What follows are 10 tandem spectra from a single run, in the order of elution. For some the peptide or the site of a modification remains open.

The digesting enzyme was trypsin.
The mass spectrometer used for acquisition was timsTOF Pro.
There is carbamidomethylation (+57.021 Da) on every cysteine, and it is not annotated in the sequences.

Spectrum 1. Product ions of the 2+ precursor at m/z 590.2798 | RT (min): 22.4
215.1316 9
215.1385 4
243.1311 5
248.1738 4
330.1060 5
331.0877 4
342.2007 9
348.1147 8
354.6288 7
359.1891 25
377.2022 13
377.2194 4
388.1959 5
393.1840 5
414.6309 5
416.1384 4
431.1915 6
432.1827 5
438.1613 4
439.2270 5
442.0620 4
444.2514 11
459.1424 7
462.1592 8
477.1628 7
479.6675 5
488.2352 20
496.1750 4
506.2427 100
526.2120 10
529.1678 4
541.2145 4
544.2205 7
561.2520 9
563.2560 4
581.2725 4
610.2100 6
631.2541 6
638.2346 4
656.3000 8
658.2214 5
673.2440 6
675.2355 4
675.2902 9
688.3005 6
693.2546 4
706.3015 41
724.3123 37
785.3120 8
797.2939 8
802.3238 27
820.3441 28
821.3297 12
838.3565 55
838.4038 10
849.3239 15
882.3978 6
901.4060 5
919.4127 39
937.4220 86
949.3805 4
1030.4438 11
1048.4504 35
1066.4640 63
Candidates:
* IEVM[Oxidation]DESVNK, 0.60
What each peak is: 215.1385 = a2; 243.1311 = b2; 342.2007 = b3; 581.2725 = precursor-H2O^2; 802.3238 = b7-H2O; 820.3441 = b7; 821.3297 = y7-NH3; 838.3565 = y7; 901.4060 = b8-H2O; 919.4127 = b8; 937.4220 = y8; 1048.4504 = y9-H2O; 1066.4640 = y9

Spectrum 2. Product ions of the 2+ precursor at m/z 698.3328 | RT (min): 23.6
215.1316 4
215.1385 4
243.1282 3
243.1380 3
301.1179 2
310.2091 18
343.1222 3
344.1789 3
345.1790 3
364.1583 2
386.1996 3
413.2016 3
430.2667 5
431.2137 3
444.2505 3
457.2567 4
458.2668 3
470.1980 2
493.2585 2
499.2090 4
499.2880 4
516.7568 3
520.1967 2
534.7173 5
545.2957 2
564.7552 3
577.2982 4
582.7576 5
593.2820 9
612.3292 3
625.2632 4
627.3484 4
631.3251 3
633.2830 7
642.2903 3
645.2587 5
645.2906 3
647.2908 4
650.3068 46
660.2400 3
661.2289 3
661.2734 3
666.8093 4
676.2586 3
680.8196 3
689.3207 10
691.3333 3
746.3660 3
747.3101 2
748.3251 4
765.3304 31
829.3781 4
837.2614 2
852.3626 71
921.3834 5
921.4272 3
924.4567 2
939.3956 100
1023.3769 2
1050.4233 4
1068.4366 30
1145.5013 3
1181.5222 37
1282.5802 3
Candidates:
* LTLESSDGTETSR, 0.99
Calculated mass: 1394.6525 Da; Matched intensity: 76%; Order not shown by the fragments: T9-R13
What each peak is: 215.1385 = b2; 310.2091 = b3-H2O; 344.1789 = int TLE; 345.1790 = y3-H2O; 431.2137 = int TLES; 457.2567 = b4; 470.1980 = y9^2; 534.7173 = y10^2; 582.7576 = y11-NH3^2; 593.2820 = y5; 631.3251 = b6; 633.2830 = y6-NH3; 650.3068 = y6; 689.3207 = precursor-H2O^2; 746.3660 = b7; 747.3101 = y7-H2O; 765.3304 = y7; 852.3626 = y8; 921.3834 = y9-H2O; 939.3956 = y9; 1050.4233 = y10-H2O; 1068.4366 = y10; 1181.5222 = y11; 1282.5802 = y12

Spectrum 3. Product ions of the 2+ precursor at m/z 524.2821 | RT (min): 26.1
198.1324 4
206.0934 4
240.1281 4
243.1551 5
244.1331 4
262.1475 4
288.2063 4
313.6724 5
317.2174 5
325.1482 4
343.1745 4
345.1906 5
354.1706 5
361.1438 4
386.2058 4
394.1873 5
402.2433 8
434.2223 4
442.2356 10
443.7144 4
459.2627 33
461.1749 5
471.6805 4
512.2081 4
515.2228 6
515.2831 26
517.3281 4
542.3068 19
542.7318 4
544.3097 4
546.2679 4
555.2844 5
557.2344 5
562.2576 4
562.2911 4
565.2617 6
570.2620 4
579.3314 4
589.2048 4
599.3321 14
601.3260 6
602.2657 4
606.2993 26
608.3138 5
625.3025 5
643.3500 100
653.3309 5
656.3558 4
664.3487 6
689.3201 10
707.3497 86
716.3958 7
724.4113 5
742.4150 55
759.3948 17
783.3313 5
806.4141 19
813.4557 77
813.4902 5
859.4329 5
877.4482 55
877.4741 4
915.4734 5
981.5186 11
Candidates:
* GIAVTM[Oxidation]GNIR, 0.98
Calculated mass: 1046.5543 Da; Matched intensity: 65%; Protein: Inter-alpha-trypsin inhibitor heavy chain H3-like (LOC113055482, A0A6P6KZC9); Order not shown by the fragments: G1-I2, I9-R10
What each peak is: 288.2063 = y2; 354.1706 = y6^2; 402.2433 = y3; 442.2356 = y4-NH3; 459.2627 = y4; 515.2831 = precursor-H2O^2; 606.2993 = y5; 643.3500 = y6-CH4SO; 707.3497 = y6; 742.4150 = y7-CH4SO; 806.4141 = y7; 813.4557 = y8-CH4SO; 859.4329 = y8-H2O; 877.4482 = y8

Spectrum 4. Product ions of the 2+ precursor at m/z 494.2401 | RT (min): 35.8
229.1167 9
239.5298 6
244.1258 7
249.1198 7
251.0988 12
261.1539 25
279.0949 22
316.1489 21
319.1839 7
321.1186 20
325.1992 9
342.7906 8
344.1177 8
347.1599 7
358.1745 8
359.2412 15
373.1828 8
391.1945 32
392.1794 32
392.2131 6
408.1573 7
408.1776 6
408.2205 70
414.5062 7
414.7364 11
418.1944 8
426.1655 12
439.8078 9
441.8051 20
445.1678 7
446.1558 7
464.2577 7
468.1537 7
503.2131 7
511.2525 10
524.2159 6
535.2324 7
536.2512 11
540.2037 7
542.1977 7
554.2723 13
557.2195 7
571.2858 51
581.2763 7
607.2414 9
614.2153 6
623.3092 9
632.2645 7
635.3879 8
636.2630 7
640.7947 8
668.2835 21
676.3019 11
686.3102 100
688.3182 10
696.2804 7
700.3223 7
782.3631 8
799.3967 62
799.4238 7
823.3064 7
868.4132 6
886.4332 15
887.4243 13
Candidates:
* TSLDYFNK, 0.98
Calculated mass: 986.4709 Da; Matched intensity: 53%; Order not shown by the fragments: N7-K8
What each peak is: 229.1167 = int LD; 244.1258 = y2-NH3; 261.1539 = y2; 279.0949 = int DY; 316.1489 = int SLD; 391.1945 = y3-NH3; 392.1794 = int LDY; 408.2205 = y3; 426.1655 = int DYF; 540.2037 = int DYFN; 571.2858 = y4; 686.3102 = y5; 782.3631 = y6-NH3; 799.3967 = y6; 868.4132 = y7-H2O; 886.4332 = y7

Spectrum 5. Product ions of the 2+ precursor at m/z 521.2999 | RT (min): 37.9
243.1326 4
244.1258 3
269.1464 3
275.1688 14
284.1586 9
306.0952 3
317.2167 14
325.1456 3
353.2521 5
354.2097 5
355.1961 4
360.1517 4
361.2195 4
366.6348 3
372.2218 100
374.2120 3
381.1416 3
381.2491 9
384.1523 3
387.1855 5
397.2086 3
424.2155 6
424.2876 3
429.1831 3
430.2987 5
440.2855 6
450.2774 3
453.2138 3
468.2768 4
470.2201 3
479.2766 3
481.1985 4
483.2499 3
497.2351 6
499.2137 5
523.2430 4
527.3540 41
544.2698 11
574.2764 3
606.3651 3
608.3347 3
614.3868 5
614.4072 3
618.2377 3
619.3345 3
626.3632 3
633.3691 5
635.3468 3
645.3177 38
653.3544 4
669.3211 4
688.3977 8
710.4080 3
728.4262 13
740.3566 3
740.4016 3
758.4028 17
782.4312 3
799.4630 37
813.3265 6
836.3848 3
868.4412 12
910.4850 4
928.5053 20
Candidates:
* IEANSPLGLK, 0.99
Calculated mass: 1040.5866 Da; Matched intensity: 31%; Order not shown by the fragments: G8-K10
What each peak is: 243.1326 = b2; 317.2167 = y3; 355.1961 = int SPLG; 381.2491 = int PLGL; 430.2987 = y4; 497.2351 = b5-H2O; 527.3540 = y5; 614.3868 = y6; 728.4262 = y7; 782.4312 = y8-NH3; 799.4630 = y8; 928.5053 = y9

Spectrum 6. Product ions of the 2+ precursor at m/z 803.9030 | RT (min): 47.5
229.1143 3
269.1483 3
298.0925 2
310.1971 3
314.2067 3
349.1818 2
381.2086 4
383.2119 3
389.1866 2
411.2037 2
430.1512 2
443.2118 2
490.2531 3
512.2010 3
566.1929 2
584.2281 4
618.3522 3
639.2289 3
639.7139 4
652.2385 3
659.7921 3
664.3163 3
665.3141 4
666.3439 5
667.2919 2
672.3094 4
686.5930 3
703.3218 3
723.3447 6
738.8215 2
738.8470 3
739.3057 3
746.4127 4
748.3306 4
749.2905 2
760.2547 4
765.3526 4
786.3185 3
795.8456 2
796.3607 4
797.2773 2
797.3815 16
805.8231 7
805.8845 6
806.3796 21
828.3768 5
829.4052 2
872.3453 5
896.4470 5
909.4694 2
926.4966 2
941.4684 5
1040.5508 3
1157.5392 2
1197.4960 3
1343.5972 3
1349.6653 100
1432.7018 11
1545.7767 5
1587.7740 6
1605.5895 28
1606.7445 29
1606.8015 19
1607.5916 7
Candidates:
* VGTPPDVLYATSGSSR, 0.80
What each peak is: 349.1818 = y3; 665.3141 = y7; 666.3439 = b7; 828.3768 = y8; 941.4684 = y9; 1040.5508 = y10; 1349.6653 = y13; 1432.7018 = b15; 1606.8015 = precursor

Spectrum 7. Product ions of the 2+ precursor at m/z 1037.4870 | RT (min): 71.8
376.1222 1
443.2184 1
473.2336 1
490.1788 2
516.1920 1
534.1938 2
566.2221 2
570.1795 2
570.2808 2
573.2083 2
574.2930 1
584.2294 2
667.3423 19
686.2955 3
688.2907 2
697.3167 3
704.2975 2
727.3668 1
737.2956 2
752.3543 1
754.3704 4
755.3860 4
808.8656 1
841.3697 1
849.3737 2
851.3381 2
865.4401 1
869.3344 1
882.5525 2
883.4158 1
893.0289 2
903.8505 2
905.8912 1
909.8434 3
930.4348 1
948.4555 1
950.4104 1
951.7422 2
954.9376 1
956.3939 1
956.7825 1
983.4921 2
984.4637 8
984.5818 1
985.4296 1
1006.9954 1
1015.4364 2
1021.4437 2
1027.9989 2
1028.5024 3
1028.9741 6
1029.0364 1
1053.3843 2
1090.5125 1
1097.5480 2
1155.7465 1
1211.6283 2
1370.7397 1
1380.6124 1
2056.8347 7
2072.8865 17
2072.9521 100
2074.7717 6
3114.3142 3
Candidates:
* SGACGTGLCLLTQSPPYYK selected as M+1, 0.90
Calculated mass: 2071.9707 Da; Matched intensity: 58%; Order not shown by the fragments: S1-C4, G5-T6, G7-L8, C9-L11, T12-Q13, Y17-K19
What each peak is: 376.1222 = b4; 473.2336 = y3; 516.1920 = b6-H2O; 534.1938 = b6; 570.2808 = y4; 573.2083 = b7-H2O; 667.3423 = y5; 686.2955 = b8-H2O; 704.2975 = b8; 754.3704 = y6; 983.4921 = y8; 984.4637 = y18-H2O^2; 1027.9989 = precursor-H2O^2; 1028.5024 = precursor-H2O^2 isotope; 1090.5125 = b11; 2072.9521 = precursor

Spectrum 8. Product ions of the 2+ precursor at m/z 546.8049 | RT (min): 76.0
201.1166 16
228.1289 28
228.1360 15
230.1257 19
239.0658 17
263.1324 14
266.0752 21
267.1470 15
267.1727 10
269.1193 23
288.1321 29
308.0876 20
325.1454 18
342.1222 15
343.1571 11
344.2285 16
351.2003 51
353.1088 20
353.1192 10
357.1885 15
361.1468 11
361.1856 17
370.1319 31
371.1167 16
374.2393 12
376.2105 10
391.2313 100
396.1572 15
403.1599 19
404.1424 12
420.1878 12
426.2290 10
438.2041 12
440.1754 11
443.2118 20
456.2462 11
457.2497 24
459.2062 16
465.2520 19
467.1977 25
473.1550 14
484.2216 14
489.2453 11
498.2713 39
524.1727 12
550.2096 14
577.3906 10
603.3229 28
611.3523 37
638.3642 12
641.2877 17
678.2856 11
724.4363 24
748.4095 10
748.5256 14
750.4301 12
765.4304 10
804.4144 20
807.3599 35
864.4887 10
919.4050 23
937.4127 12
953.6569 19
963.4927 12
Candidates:
* DIVQFVPFK, 0.70
What each peak is: 391.2313 = y3; 456.2462 = b4; 603.3229 = b5; 748.4095 = y6-NH3; 765.4304 = y6; 864.4887 = y7

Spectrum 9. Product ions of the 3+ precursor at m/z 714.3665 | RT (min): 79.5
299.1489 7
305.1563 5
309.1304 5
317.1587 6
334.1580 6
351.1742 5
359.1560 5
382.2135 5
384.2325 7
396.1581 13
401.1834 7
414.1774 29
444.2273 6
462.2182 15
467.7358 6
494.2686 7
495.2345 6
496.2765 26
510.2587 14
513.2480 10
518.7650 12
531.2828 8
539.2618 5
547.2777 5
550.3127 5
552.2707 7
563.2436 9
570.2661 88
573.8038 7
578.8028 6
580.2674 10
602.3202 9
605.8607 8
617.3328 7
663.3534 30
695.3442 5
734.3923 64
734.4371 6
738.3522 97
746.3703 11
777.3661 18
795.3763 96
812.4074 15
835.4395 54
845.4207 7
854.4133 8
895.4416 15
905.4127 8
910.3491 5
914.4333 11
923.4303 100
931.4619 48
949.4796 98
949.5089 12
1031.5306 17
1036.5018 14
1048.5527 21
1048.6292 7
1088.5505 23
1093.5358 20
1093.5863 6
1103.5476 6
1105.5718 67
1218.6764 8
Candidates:
* NQTGGAHEKIGWAFGLGLER, 0.40
What each peak is: 401.1834 = b4; 462.2182 = b9^2; 510.2587 = b10-NH3^2; 518.7650 = b10^2; 547.2777 = b11^2; 854.4133 = b17-NH3^2; 895.4416 = a9; 905.4127 = b9-H2O; 923.4303 = b9; 1031.5306 = y9-NH3; 1036.5018 = b10; 1048.5527 = y9; 1088.5505 = y10-NH3; 1093.5358 = b11; 1105.5718 = y10; 1218.6764 = y11

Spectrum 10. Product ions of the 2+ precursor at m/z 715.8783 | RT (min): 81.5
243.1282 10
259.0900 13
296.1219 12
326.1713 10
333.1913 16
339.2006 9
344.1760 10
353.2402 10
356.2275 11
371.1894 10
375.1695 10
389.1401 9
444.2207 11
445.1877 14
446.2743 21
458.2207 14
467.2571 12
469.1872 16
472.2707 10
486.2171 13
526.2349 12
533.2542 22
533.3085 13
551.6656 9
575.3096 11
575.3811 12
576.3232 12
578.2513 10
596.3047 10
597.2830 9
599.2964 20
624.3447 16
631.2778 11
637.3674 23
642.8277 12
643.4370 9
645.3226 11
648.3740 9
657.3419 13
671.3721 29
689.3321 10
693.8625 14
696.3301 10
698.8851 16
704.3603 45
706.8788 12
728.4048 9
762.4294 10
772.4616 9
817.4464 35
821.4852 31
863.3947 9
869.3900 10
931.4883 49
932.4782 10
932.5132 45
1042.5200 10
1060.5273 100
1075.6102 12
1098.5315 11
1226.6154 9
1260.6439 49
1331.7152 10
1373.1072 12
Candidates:
* QLEDKLEELTGR, 0.95
Calculated mass: 1429.7413 Da; Matched intensity: 19%; Order not shown by the fragments: Q1-E3, T10-R12
What each peak is: 333.1913 = y3; 371.1894 = b3; 446.2743 = y4; 469.1872 = b4-NH3; 486.2171 = b4; 575.3096 = y5; 596.3047 = b5-H2O; 597.2830 = b5-NH3; 704.3603 = y6; 706.8788 = precursor-H2O^2; 817.4464 = y7